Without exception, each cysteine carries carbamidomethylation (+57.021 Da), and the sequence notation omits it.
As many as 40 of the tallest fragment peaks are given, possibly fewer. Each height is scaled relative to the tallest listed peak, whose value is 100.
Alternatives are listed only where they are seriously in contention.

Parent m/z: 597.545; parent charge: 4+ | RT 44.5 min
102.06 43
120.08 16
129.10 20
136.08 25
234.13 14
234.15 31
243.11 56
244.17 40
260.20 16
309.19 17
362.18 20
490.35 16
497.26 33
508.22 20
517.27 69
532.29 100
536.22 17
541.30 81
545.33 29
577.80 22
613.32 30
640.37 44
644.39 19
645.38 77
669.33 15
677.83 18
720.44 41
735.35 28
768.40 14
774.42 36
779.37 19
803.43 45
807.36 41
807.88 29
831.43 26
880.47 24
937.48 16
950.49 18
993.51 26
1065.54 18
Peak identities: 234.15 is y2 +SK, 517.27 is y5 +PGE, 577.80 is y11++, 613.32 is y12++ +A, 677.83 is y13++ +E, 735.35 is y14++ +D, 532.29 is b4, 645.38 is b5 +I, 774.42 is b6 +E, 831.43 is b7 +G, 129.10 is y1-H2O, 102.06 is imm(E), 120.08 is imm(F)
Interpretation: LRFDIEGSDEADGSKHLPGESK (0.90)
Modifications: none
Formula: C101H159N29O38
Calculated monoisotopic mass: 2386.1401 Da
Bonds covered: 10 of 21
Species: Homo sapiens
Observed mass: 2386.151 Da

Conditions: The sample is from Homo sapiens. Recorded for this sample: extract: whole proteome; method: triplex SILAC (light/medium/heavy), basic reversed-phase fractionation, Q Exactive; silac mix: light DMSO, medium lenalidomide 1 uM, heavy lenalidomide 10 uM; fraction: 21. Proteins were proteolysed with trypsin. Precursor fragmentation: HCD.